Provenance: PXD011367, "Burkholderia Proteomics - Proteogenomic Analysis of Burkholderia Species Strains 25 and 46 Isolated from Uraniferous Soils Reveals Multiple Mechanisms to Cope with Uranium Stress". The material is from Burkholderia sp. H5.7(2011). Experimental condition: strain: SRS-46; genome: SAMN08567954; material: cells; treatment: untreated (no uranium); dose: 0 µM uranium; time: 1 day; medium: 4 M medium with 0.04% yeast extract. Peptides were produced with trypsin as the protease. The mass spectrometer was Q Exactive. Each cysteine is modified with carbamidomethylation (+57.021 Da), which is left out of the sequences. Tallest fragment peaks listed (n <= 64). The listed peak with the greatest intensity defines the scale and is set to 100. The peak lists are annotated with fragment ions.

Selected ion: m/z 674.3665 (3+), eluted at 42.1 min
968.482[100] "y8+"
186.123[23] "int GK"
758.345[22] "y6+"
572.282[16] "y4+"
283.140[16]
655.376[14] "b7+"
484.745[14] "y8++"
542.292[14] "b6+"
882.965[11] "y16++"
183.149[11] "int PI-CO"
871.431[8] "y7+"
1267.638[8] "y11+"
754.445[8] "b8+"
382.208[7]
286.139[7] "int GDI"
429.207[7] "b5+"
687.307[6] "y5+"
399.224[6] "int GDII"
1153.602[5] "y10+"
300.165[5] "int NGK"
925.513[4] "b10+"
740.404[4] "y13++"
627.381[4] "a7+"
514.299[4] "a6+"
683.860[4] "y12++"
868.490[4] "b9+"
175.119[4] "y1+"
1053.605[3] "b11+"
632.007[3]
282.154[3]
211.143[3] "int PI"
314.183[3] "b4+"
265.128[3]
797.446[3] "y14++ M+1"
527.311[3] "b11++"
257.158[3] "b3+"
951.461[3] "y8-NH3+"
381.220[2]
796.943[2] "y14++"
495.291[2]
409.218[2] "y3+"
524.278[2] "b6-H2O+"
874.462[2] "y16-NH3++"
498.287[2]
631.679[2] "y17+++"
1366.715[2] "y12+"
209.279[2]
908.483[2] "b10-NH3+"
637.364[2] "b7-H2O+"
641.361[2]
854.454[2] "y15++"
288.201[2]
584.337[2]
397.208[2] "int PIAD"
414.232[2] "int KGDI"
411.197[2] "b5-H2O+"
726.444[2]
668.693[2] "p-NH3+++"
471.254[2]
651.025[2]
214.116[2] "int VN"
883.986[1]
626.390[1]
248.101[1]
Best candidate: AGKGDIIVNGKPIADYFSR
Probability correct: 99%
Error: +1.7 ppm
Explained intensity: 86%
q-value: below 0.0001
Precursor neutral mass: 2020.078 Da
Order not shown by the fragments: A1-G2, F17-S18